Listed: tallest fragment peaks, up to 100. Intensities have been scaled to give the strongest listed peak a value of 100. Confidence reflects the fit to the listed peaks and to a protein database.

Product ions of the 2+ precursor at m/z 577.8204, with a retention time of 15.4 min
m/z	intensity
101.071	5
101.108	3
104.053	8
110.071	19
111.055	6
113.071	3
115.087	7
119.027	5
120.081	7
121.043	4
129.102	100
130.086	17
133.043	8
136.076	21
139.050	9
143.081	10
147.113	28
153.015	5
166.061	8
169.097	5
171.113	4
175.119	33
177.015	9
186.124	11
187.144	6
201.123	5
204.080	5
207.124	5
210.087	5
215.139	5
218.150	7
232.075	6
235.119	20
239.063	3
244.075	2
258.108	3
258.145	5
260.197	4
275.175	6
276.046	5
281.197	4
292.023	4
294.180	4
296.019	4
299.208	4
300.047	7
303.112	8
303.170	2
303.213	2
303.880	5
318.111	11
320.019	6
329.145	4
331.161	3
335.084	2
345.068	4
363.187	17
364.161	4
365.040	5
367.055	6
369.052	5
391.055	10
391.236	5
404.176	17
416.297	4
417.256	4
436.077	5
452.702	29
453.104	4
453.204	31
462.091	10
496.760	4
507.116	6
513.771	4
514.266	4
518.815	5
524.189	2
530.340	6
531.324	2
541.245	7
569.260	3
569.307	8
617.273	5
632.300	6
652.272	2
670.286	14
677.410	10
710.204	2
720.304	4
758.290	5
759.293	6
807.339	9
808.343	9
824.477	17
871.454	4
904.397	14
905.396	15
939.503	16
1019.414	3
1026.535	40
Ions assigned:
y1 +R: 175.119
y2 +K: 303.213
y3 +N: 417.256
y4 +I: 530.340
y5 +F: 677.410
y6 +F: 824.477
y7 +D: 939.503
y8 +S: 1026.535
y8++: 513.771
b3 +KSD: 331.161
a1: 101.108
p-NH3++: 569.307
imm F: 120.081
Assignment: KSDFFINKR (99%)
Modified residues: none
Elemental formula: C53H83N15O14
Calculated monoisotopic mass: 1153.6244 Da
Intensity explained: 17%
From protein: Probable E3 ubiquitin-protein ligase HERC4 (HERC4, Q5GLZ8)
Protein positions: 27-35
Neutral mass: 1153.626 Da
Order taken from the database: none

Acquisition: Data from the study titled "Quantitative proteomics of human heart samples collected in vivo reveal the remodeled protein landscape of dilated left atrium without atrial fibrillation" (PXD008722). The sample originates from Homo sapiens. Conditions of this sample: material: right atrium biopsy; clinical group: mitral valve regurgitation; fraction: 10. Cleavage enzyme: trypsin. Spectra from Q Exactive, fragmentation method HCD.